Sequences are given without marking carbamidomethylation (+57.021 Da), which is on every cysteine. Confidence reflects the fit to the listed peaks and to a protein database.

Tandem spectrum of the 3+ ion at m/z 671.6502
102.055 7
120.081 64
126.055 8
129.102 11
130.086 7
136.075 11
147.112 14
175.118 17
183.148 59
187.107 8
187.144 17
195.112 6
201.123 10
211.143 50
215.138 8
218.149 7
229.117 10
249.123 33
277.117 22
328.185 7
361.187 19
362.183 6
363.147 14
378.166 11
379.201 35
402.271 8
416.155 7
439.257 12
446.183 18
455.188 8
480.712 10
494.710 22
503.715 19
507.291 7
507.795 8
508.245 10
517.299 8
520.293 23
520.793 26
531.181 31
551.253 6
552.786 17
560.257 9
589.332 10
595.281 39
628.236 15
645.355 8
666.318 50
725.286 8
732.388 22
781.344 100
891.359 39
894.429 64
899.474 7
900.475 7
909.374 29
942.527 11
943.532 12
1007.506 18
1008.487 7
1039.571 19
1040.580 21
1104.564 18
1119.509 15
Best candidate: DYHDPPPSPLIDASEFGR
How sure: 99%
Chemical formula: C90H129N23O30 | Theoretical neutral mass: 2011.9276 Da | Mass error: +0.6 ppm | Share of listed intensity explained: 71% | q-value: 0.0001 | Measured neutral mass: 2011.929 Da
Fragment annotation:
102.055 7 immonium E
120.081 64 immonium F
126.055 8 n/a
129.102 11 n/a
130.086 7 n/a
136.075 11 immonium Y
147.112 14 n/a
175.118 17 y1
183.148 59 int(PL-CO)
187.107 8 n/a
187.144 17 n/a
195.112 6 int(PP)
201.123 10 int(ID-CO)
211.143 50 int(PL)
215.138 8 n/a
218.149 7 n/a
229.117 10 int(ID)
249.123 33 int(EF-CO)
277.117 22 int(EF)
328.185 7 n/a
361.187 19 n/a
362.183 6 y3-NH3
363.147 14 b6++
378.166 11 n/a
379.201 35 n/a
402.271 8 n/a
416.155 7 b3
439.257 12 int(PLID)
446.183 18 b8-H2O++
455.188 8 b8++
480.712 10 n/a
494.710 22 b9-H2O++
503.715 19 b9++
507.291 7 n/a
507.795 8 n/a
508.245 10 y4
517.299 8 n/a
520.293 23 n/a
520.793 26 n/a
531.181 31 b4
551.253 6 b10-H2O++
552.786 17 y10++
560.257 9 b10++
589.332 10 int(PPPSPL)
595.281 39 y5
628.236 15 b5
645.355 8 n/a
666.318 50 y6
725.286 8 b6
732.388 22 n/a
781.344 100 y7
891.359 39 b8-H2O
894.429 64 y8
899.474 7 n/a
900.475 7 n/a
909.374 29 b8
942.527 11 n/a
943.532 12 n/a
1007.506 18 y9
1008.487 7 n/a
1039.571 19 n/a
1040.580 21 n/a
1104.564 18 y10
1119.509 15 b10

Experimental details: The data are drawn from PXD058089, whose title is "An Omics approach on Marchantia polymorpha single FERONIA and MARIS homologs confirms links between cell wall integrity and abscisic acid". Sample species: Marchantia polymorpha. Experimental condition: run type: fraction series; material: thallus with rhizoids; pooled conditions: Tak-1, Tak-2, Mpfer-1, Mpmri-1; extract: strong cation exchange fractionation; fraction: SCX fraction 6. Proteins were cut into peptides with trypsin. Fragmentation: HCD; instrument: Q Exactive Plus.